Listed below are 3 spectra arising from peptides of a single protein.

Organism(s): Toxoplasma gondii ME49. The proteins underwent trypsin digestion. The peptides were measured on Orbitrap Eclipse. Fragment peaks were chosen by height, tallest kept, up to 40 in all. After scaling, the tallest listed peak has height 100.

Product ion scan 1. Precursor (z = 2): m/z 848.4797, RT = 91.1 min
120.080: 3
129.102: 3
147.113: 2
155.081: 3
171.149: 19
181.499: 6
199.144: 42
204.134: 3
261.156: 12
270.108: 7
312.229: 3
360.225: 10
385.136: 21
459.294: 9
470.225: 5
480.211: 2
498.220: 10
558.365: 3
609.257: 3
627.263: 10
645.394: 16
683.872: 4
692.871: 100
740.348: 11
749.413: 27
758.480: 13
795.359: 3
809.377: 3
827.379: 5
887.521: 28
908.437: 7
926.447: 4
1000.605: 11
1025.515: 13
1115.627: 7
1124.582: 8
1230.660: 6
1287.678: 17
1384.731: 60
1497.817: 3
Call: VVLPGDDIEISVVVGGK
Assignment confidence: 99%
Other possibilities: none in contention
Annotation: 129.102 (y1-H2O) | 147.113 (y1) | 155.081 (int PG) | 171.149 (a2) | 199.144 (b2) | 204.134 (y2) | 261.156 (y3) | 270.108 (int PGD) | 312.229 (b3) | 360.225 (y4) | 385.136 (int PGDD) | 459.294 (y5) | 498.220 (int PGDDI) | 558.365 (y6) | 627.263 (int PGDDIE) | 645.394 (y7) | 683.872 (y14-H2O++) | 692.871 (y14++) | 749.413 (y15++) | 758.480 (y8) | 887.521 (y9) | 1000.605 (y10) | 1115.627 (y11) | 1230.660 (y12) | 1287.678 (y13) | 1384.731 (y14) | 1497.817 (y15)

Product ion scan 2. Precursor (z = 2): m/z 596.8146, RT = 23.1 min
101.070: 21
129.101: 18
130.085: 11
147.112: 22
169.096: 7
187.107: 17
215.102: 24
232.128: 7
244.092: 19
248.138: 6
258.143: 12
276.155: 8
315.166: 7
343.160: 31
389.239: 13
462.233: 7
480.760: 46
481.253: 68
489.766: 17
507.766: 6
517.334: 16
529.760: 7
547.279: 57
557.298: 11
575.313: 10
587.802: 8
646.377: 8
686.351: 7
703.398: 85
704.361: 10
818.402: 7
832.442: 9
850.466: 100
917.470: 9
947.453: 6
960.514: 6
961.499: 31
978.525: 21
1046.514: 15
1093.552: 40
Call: VDQFGEKLEK
Assignment confidence: 99%
Other possibilities: none in contention
Annotation: 101.070 (Imm-Q) | 129.101 (y1-H2O) | 130.085 (y1-NH3) | 147.112 (y1) | 187.107 (a2) | 215.102 (b2) | 244.092 (int DQ) | 258.143 (y2-H2O) | 276.155 (y2) | 315.166 (a3) | 343.160 (b3) | 389.239 (y3) | 462.233 (int FGEK) | 480.760 (y8-H2O++) | 481.253 (y8-NH3++) | 489.766 (y8++) | 517.334 (y4) | 547.279 (y9++) | 587.802 (precursor-H2O++) | 646.377 (y5) | 703.398 (y6) | 850.466 (y7) | 917.470 (b8) | 960.514 (y8-H2O) | 961.499 (y8-NH3) | 978.525 (y8) | 1046.514 (b9) | 1093.552 (y9)

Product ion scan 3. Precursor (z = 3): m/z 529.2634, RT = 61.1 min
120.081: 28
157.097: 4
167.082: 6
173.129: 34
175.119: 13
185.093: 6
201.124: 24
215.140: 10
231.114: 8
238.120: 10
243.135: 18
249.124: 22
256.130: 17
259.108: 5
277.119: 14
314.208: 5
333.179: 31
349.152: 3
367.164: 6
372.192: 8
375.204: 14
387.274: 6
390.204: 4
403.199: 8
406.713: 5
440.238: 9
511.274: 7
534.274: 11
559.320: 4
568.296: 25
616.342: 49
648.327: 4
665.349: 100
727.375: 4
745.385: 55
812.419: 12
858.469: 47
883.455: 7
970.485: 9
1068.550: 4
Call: EFLEPSAFPGAGAHR
Assignment confidence: 99%
Other possibilities: none in contention
Annotation: 120.081 (Imm-F) | 157.097 (int PS-CO) | 167.082 (int PS-H2O) | 175.119 (y1) | 185.093 (int PS) | 215.140 (int LE-CO) | 238.120 (int PSA-H2O) | 243.135 (int LE) | 249.124 (a2) | 256.130 (int PSA) | 259.108 (b2-H2O) | 277.119 (b2) | 333.179 (y7++) | 372.192 (b3-H2O) | 390.204 (b3) | 403.199 (int PSAF) | 406.713 (y8++) | 440.238 (y4) | 511.274 (y5) | 534.274 (y11++) | 568.296 (y6) | 648.327 (y7-NH3) | 665.349 (y7) | 812.419 (y8) | 883.455 (y9) | 970.485 (y10)
Probably co-isolated: SLLEGGDVLR, charge 2, m/z 529.80; its peaks: 201.124 (b2) | 314.208 (b3) | 387.274 (y3) | 559.320 (y5) | 616.342 (y6) | 745.385 (y7) | 858.469 (y8)

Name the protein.
Microtubule-binding protein (TGME49_249990, A0A125YQ73).

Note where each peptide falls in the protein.
EFLEPSAFPGAGAHR (353-367), VDQFGEKLEK (538-547), VVLPGDDIEISVVVGGK (641-657).

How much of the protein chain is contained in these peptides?
Coverage 5% (42/838 residues).